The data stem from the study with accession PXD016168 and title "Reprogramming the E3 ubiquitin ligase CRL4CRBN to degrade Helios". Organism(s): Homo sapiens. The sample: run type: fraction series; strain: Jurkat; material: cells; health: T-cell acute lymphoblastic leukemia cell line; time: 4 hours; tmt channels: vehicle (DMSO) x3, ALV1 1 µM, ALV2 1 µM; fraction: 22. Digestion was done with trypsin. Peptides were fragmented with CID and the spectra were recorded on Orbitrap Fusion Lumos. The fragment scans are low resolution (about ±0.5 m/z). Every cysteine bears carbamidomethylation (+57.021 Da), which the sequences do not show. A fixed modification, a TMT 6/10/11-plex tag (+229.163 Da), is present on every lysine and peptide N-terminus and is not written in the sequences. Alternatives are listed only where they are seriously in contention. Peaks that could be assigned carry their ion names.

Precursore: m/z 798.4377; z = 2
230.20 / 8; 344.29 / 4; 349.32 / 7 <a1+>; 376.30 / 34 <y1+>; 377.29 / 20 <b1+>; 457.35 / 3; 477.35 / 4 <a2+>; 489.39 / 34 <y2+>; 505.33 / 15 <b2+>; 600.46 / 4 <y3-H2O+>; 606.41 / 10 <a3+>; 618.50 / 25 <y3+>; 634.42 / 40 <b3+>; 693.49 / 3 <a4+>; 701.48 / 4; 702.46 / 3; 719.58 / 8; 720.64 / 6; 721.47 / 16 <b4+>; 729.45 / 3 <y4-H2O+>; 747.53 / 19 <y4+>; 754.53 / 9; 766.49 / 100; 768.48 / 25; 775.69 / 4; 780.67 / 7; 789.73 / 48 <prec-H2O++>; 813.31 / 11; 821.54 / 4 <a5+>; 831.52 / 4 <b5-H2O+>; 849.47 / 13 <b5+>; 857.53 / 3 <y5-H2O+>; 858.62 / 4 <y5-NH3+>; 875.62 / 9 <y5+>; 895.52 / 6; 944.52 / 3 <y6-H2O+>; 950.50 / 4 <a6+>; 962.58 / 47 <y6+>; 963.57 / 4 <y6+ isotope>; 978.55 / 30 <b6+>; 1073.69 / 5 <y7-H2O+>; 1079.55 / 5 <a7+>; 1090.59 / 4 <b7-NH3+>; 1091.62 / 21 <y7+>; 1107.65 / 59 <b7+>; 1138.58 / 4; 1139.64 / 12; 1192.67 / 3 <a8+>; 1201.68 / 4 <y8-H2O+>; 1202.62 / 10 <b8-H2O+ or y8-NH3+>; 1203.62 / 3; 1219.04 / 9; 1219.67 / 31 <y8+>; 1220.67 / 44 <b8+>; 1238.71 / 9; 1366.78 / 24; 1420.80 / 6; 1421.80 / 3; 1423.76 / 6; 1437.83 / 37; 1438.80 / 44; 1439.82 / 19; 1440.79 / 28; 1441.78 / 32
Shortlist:
  FQESQEEIK (0.99)
Modified residues: only the fixed ones | Calculated monoisotopic mass: 1594.8608 Da | Precursor mass error: +0.0 ppm | Explained intensity: 58% | Bonds covered: 8 of 8 | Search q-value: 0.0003 | Protein: Centromere-associated protein E (CENPE, Q02224) | Residues: 1337-1345 | Taxon: Homo sapiens | Order taken from the database: none